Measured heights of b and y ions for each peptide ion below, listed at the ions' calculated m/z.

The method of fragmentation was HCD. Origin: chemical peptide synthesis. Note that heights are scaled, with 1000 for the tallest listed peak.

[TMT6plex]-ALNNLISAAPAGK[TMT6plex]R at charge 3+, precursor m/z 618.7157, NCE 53
(175.1190, 310) (y1+)
(301.2073, 880) (b1+)
(379.2477, 30) (y5++)
(414.2914, 550) (b2+)
(528.3343, 980) (b3+)
(589.3983, 20) (y3+)
(642.3773, 1000) (b4+)
(660.4354, 30) (y4+)
(755.4613, 140) (b5+)
(757.4882, 90) (y5+)
(828.5253, 30) (y6+)
(868.5453, 20) (b6+)
(899.5624, 20) (y7+)
(986.5944, 60) (y8+)
(1099.6785, 20) (y9+)

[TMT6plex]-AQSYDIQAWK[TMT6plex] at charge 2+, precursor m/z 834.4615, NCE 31
(301.2073, 290) (b1+)
(376.2757, 900) (y1+)
(429.2659, 340) (b2+)
(516.2979, 130) (b3+)
(562.3550, 440) (y2+)
(633.3922, 380) (y3+)
(679.3613, 120) (b4+)
(761.4507, 340) (y4+)
(794.3882, 1000) (b5+)
(874.5348, 810) (y5+)
(907.4723, 130) (b6+)
(989.5618, 120) (y6+)
(1035.5309, 450) (b7+)
(1106.5680, 530) (b8+)
(1152.6251, 110) (y7+)
(1239.6571, 340) (y8+)
(1292.6472, 440) (b9+)

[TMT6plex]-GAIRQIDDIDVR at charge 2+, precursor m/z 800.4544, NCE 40
(175.1190, 510) (y1+)
(274.1874, 1000) (y2+)
(287.1917, 30) (b1+)
(358.2288, 90) (b2+)
(471.3128, 70) (b3+)
(502.2984, 60) (y4+)
(549.8089, 50) (b8++)
(617.3253, 60) (y5+)
(627.4139, 40) (b4+)
(663.8644, 60) (b10++)
(983.5836, 110) (b7+)
(1098.6105, 130) (b8+)
(1326.7214, 90) (b10+)

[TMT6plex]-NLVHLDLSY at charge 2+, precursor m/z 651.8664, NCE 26
(269.1132, 50) (y2+)
(347.2159, 190) (b4++)
(382.1973, 10) (y3+)
(403.7579, 90) (b5++)
(457.2972, 40) (b2+)
(461.2714, 1000) (b6++)
(517.8134, 480) (b7++)
(556.3656, 190) (b3+)
(561.3295, 390) (b8++)
(610.3083, 20) (y5+)
(693.4245, 140) (b4+)
(747.3672, 40) (y6+)
(806.5086, 60) (b5+)
(921.5355, 40) (b6+)
(1034.6196, 10) (b7+)

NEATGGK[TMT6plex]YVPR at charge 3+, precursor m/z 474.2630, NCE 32
(175.1190, 60) (y1+)
(244.0928, 150) (b2+)
(272.1717, 90) (y2+)
(315.1299, 50) (b3+)
(371.2401, 20) (y3+)
(446.2843, 20) (y5++)
(474.7950, 170) (y6++)
(503.3058, 460) (y7++)
(534.3035, 50) (y4+)
(553.8296, 720) (y8++)
(589.3481, 1000) (y9++)
(623.8351, 20) (b10++)
(653.8694, 90) (y10++)

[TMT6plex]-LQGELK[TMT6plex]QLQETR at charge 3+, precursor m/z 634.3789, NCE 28
(175.1190, 231) (y1+)
(276.1666, 1000) (y2+)
(343.2543, 154) (b1+)
(564.3631, 154) (b6++)
(622.8798, 154) (y8++)
(628.3923, 231) (b7++)
(657.3769, 154) (b4+)
(684.9344, 154) (b8++)
(748.9637, 154) (b9++)
(779.9412, 77) (y11++)
(813.4850, 385) (b10++)
(864.0088, 77) (b11++)

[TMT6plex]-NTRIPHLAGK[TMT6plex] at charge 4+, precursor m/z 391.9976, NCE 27
(301.1846, 20) (b3++)
(309.2128, 10) (y4++)
(316.8574, 140) (b6+++)
(354.5521, 50) (b7+++)
(357.7266, 20) (b4++)
(376.2757, 30) (y1+)
(378.2311, 50) (b8+++)
(406.2530, 100) (b5++)
(433.2972, 330) (y2+)
(474.7825, 1000) (b6++)
(504.3343, 360) (y3+)
(531.3245, 30) (b7++)
(617.4184, 20) (y4+)

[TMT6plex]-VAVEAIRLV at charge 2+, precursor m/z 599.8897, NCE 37
(118.0863, 50) (y1+)
(231.1703, 200) (y2+)
(329.2386, 540) (b1+)
(400.2757, 320) (b2+)
(484.8082, 1000) (b7++)
(499.3441, 250) (b3+)
(500.3555, 120) (y4+)
(541.3502, 170) (b8++)
(571.3926, 380) (y5+)
(628.3867, 570) (b4+)
(699.4238, 780) (b5+)
(700.4352, 270) (y6+)
(799.5036, 200) (y7+)
(812.5079, 270) (b6+)
(870.5407, 730) (y8+)